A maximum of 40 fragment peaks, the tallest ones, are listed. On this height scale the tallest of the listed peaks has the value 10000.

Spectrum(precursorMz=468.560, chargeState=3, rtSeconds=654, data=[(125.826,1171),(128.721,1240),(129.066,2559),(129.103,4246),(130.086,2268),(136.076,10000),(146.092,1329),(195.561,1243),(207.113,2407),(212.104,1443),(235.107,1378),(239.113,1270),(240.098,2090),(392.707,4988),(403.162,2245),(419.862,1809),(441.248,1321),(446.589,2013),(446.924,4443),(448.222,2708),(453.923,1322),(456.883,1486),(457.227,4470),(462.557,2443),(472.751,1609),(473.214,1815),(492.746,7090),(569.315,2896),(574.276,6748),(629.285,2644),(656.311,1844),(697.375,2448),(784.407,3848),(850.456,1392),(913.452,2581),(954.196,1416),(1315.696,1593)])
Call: QQYAESQHREK (very high)
Modified residues: none | Chemical formula: C58H90N20O21 | Calculated mass: 1402.6589 Da | Explained intensity: 71% | Cleavages seen: 7 of 10 | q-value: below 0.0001 | Protein match: Pre-mRNA-splicing regulator female-lethal(2)D (LOC113505526, A0A7E5WU53) | Protein's organism: Trichoplusia ni | Measured neutral mass: 1402.658 Da | Order not fixed by the main ion series: H8-E10
Fragment assignments: 136.076 -> immonium Y; 492.746 -> y8²⁺; 574.276 -> y9²⁺; 392.707 -> y6²⁺; 457.227 -> y7²⁺; 129.103 -> y1-H2O; 784.407 -> y6; 569.315 -> y4; 448.222 -> y7-H2O²⁺; 629.285 -> b10²⁺; 913.452 -> y7; 697.375 -> y5; 462.557 -> precursor-H2O³⁺; 207.113 -> int(YA-CO); 130.086 -> y1-NH3; 403.162 -> b3-NH3; 240.098 -> b2-NH3; 473.214 -> b4-H2O; 235.107 -> int(YA); 239.113 -> b2-H2O

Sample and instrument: Sample organism: Trichoplusia ni. Digestion was done with trypsin. Acquisition details: instrument Orbitrap Exploris 480, fragmentation HCD.